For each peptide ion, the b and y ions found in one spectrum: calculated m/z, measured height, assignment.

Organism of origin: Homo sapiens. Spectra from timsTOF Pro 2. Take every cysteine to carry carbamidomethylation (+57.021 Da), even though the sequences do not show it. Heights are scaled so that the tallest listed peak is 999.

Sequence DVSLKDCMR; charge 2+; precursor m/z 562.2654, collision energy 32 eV
- 466.19:999 y3
- 543.31:826 b5
- 581.22:500 y4
- 658.34:363 b6
- 709.31:436 y5
- 822.40:418 y6
- 909.43:608 y7

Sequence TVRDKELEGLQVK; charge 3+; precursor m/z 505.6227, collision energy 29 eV
- 246.18:438 y2
- 357.22:306 b3
- 365.20:415 b6++
- 374.24:283 y3
- 421.74:433 b7++
- 472.25:456 b4
- 486.26:379 b8++
- 487.32:205 y4
- 514.77:329 b9++
- 522.31:611 y9++
- 544.35:329 y5
- 571.31:999 b10++
- 579.82:506 y10++
- 600.35:438 b5
- 635.34:543 b11++
- 673.39:693 y6
- 684.88:246 b12++
- 707.41:520 y12++
- 729.39:324 b6
- 786.47:324 y7
- 842.47:329 b7
- 971.52:105 b8
- 1028.54:297 b9
- 1141.62:214 b10
- 1158.64:182 y10

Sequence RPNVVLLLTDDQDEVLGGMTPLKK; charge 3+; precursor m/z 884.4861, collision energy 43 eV
- 254.16:508 b2
- 467.27:303 b4
- 472.78:74 y9++
- 485.34:262 y4
- 522.32:843 y10++
- 561.34:941 b10++
- 566.34:197 b5
- 586.39:377 y5
- 586.84:516 y11++
- 618.85:761 b11++
- 679.42:631 b6
- 708.38:761 y13++
- 717.43:74 y6
- 740.39:442 b13++
- 765.90:459 y14++
- 774.45:508 y7
- 792.51:213 b7
- 804.92:999 b14++
- 831.48:884 y8
- 854.45:827 b15++
- 873.93:622 y16++
- 905.59:622 b8
- 930.47:442 y17++
- 939.50:639 b17++
- 944.56:442 y9
- 987.02:590 y18++
- 1006.64:475 b9
- 1043.63:279 y10
- 1236.69:442 b11
- 1287.70:524 y12
- 1364.75:180 b12
- 1530.78:598 y14

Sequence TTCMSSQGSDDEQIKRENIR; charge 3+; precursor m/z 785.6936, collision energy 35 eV
- 363.13:488 b3
- 494.17:344 b4
- 531.29:362 y4
- 581.21:349 b5
- 593.34:242 y9++
- 650.85:428 y10++
- 668.24:325 b6
- 780.39:683 y13++
- 796.30:400 b7
- 844.42:339 y14++
- 853.32:418 b8
- 887.94:325 y15++
- 931.45:497 y16++
- 940.35:270 b9
- 977.42:585 b17++
- 996.97:200 y17++
- 1055.38:209 b10
- 1076.99:999 y18++
- 1127.51:311 y19++

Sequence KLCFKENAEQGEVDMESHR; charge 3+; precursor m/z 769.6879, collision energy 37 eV
- 528.25:318 y4
- 530.23:467 y9++
- 549.29:821 b4
- 560.78:999 b9++
- 594.26:411 y10++
- 659.29:607 y5
- 677.38:271 b5
- 694.30:355 y12++
- 767.37:495 b13++
- 774.32:821 y6
- 873.39:411 y7
- 953.42:700 y16++
- 991.50:887 b8
- 1002.43:383 y8
- 1059.45:756 y9
- 1066.97:598 b18++
- 1120.55:625 b9
- 1187.51:495 y10

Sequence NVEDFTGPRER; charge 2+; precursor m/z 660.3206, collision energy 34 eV
- 304.16:613 y2
- 458.19:437 b4
- 614.34:739 y5
- 706.30:579 b6
- 763.33:361 b7
- 862.45:504 y7
- 977.48:604 y8
- 1106.52:319 y9
- 1145.52:999 b10